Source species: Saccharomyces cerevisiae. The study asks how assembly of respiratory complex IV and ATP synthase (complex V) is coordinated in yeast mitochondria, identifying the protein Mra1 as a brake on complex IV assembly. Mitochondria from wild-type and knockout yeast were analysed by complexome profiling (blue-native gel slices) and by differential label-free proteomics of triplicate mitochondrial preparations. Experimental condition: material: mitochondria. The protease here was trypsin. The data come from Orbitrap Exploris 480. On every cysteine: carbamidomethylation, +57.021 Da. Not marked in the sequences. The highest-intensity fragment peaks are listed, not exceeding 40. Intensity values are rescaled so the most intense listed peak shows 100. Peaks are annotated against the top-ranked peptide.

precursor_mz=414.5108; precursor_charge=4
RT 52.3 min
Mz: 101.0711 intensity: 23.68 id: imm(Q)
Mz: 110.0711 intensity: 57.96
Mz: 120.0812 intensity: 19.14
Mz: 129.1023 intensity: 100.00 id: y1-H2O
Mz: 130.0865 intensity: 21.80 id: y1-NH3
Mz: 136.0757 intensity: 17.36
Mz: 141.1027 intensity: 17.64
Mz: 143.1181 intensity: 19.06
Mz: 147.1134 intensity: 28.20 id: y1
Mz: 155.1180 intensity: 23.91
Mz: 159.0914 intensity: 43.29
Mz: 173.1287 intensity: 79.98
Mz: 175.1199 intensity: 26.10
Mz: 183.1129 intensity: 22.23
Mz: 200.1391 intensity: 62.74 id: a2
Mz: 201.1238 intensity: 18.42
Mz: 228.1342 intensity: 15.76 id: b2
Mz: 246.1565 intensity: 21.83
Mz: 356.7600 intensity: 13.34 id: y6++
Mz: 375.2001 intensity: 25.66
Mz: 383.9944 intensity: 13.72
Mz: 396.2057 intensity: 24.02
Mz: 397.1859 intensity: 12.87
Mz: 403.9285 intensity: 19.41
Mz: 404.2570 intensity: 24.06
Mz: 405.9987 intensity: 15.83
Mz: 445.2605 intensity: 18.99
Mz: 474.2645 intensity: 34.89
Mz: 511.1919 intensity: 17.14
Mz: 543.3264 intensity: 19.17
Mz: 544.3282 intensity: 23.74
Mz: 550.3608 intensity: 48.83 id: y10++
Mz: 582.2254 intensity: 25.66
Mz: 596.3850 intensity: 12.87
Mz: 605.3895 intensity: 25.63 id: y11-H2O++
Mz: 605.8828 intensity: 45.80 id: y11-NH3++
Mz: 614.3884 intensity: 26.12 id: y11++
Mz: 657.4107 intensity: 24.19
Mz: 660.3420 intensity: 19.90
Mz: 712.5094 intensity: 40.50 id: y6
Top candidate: NLSLQTGTKPVLKKK
Confidence: 0.90
PTMs: none
Calculated mass: 1654.0141 Da
Intensity explained: 39%
Cleavages seen: 5 of 14
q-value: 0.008
Neutral mass: 1654.014 Da